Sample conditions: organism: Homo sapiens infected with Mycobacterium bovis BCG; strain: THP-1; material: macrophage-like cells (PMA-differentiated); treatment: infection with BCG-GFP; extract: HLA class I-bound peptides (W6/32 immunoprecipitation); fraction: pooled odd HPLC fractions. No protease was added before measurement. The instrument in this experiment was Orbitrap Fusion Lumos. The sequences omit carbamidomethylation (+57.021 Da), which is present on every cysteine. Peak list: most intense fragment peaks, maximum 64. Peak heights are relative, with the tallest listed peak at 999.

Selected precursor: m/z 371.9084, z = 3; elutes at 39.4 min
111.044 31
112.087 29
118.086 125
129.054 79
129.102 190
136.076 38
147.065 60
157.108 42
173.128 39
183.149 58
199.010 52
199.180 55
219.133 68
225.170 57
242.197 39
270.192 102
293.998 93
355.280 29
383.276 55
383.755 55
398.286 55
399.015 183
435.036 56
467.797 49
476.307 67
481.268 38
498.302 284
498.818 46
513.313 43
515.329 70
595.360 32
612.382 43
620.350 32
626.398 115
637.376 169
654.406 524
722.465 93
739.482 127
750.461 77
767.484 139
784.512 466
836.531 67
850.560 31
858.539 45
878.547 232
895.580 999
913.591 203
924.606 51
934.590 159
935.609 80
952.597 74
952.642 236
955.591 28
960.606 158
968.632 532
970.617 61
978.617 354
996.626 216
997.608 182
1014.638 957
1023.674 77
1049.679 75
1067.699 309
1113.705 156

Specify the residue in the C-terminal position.
V = valine.

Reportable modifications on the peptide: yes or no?
No modifications to list.

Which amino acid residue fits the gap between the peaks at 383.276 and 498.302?
Delta = 115.026; match: aspartate (D) (residue mass 115.027).

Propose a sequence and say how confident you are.
RLIDRIKTV
Reliability: confident, 99%
Next best: none found

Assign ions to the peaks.
118.086 is y1 | 219.133 is y2 | 270.192 is b2 | 383.276 is b3 | 498.302 is b4 | 654.406 is b5 | 767.484 is b6 | 895.580 is b7 | 996.626 is b8 | 498.818 is b8²⁺ | 637.376 is b5-NH3 | 750.461 is b6-NH3 | 878.547 is b7-NH3 | 978.617 is b8-H2O | 242.197 is a2 | 355.280 is a3 | 968.632 is a8 | 1113.705 is precursor | 398.286 is internal RIK | 513.313 is internal DRIK | 112.087 is Imm-R-NH3

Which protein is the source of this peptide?
N-alpha-acetyltransferase 35, NatC auxiliary subunit (NAA35, Q5VZE5, Homo sapiens), residues 331 to 339.

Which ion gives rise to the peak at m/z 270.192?
The ion b2 gives the peak at m/z 270.192; it corresponds to the first 2 residues (RL), charge 1+.

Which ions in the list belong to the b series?
b2, b3, b4, b5, b6, b7 and b8.